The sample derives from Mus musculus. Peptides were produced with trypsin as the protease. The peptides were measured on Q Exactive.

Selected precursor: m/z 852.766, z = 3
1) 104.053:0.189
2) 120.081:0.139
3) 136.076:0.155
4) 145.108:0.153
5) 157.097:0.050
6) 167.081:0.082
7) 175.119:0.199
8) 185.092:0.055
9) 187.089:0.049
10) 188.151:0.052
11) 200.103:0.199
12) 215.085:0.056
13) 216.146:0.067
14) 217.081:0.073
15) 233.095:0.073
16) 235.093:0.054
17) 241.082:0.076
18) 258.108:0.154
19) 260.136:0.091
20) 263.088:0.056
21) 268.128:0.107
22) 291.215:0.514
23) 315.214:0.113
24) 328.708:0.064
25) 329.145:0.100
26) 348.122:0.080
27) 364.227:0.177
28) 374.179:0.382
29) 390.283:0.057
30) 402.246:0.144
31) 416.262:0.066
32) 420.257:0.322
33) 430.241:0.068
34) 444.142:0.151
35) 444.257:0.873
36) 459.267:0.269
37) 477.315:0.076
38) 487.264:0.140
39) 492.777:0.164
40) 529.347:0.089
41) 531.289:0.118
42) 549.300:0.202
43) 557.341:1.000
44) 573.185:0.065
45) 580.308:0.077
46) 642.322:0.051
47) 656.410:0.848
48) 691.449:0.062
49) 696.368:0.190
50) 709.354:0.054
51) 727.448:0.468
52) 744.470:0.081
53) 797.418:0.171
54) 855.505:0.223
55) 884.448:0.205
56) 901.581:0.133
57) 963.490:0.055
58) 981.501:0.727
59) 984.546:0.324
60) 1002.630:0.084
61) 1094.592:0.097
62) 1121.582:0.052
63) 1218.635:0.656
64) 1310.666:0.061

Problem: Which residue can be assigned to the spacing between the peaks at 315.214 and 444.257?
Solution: That is a gap of 129.043, so it matches glutamate (E) (residue mass 129.043).

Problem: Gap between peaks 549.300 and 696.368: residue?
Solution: Here the gap is 147.068, a match for phenylalanine (F) with its residue mass of 147.068.

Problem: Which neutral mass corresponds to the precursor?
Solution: From (m/z − 1.00728) × 3 we get 2555.276 Da.

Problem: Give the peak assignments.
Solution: y1 +K[iTRAQ4plex] = 291.215, y2 +E = 420.257, y3 +E = 549.300, y4 +F = 696.368, y5 +T = 797.418, y6 +S = 884.448, y7 +P = 981.501, y8 +L = 1094.592, y10 +TD = 1310.666, b1 +[iTRAQ4plex]-A = 216.146, b2 +V = 315.214, b3 +E = 444.257, b4 +I = 557.341, b5 +V = 656.410, b6 +A = 727.448, b7 +Q = 855.505, b8 +E = 984.546, y2-18 = 402.246, y3-18 = 531.289, y7-18 = 963.490, a1 = 188.151, a3 = 416.262, a4 = 529.347, internal PS-28 = 157.097, internal PS-18 = 167.081, internal PS = 185.092, internal AQ = 200.103, internal MT-18 = 215.085, internal TD = 217.081, internal MT = 233.095, internal MM-28 = 235.093, internal QE = 258.108, internal MM = 263.088, internal AQE = 329.145, internal MTD = 348.122, imm(M) = 104.053, imm(F) = 120.081, cleaved tag = 145.108

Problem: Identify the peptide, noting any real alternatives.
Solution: [iTRAQ4plex]-AVEIVAQEMMTDLPSTFEEK[iTRAQ4plex]
ID confidence: 99%

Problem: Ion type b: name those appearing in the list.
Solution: b1, b2, b3, b4, b5, b6, b7 and b8.

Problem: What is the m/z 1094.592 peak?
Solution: For m/z 1094.592, the assignment is y8: the last 8 residues (LPSTFEEK), charge 1+.